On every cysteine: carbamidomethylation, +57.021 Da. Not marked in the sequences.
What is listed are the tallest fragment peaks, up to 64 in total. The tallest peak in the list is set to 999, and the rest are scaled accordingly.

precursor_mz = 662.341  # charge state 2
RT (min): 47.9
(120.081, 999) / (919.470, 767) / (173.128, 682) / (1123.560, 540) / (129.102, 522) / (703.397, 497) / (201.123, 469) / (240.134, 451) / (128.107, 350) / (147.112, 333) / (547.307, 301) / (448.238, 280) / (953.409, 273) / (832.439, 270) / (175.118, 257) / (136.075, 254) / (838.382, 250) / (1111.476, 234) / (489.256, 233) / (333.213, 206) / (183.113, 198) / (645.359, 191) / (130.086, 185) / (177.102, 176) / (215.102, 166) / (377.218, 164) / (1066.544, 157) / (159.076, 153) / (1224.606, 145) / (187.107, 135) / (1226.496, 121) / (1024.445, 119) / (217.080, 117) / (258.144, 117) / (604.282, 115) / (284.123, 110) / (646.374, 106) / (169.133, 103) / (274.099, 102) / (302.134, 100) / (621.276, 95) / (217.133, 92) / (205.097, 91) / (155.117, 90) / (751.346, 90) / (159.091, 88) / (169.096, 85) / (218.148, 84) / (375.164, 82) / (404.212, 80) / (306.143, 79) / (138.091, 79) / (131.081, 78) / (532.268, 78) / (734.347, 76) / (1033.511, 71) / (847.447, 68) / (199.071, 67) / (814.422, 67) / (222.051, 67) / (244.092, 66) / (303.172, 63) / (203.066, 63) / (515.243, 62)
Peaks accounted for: y1 at 147.112, y3 at 333.213, y4 at 448.238, y5 at 547.307, y6 at 646.374, y7 at 703.397, y8 at 832.439, y9 at 919.470, y10 at 1066.544, y11 at 1123.560, y12 at 1224.606, b2 at 201.123, b3 at 258.144, y1-H2O at 129.102, y1-NH3 at 130.086, y8-H2O at 814.422, b2-H2O at 183.113, b3-H2O at 240.134, a2 at 173.128, int(TG-CO) at 131.081, int(TG) at 159.076, int(SV-H2O) at 169.096, int(GF-CO) at 177.102, int(SV) at 187.107, int(SE-H2O) at 199.071, int(DS) at 203.066, int(GF) at 205.097, int(VD) at 215.102, int(SE) at 217.080, int(VDS-H2O) at 284.123, int(VDS) at 302.134, int(TGF) at 306.143, immonium F at 120.081
Assignment: VTGFSEGVVDSVK (prob. 99%)
Modified residues: none
Monoisotopic mass: 1322.6718 Da
Protein's organism: Mus musculus

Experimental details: The sample was sourced from Mus musculus. Proteins were digested with trypsin. The peptide ions were fragmented by HCD; the mass spectrometer was Q Exactive HF.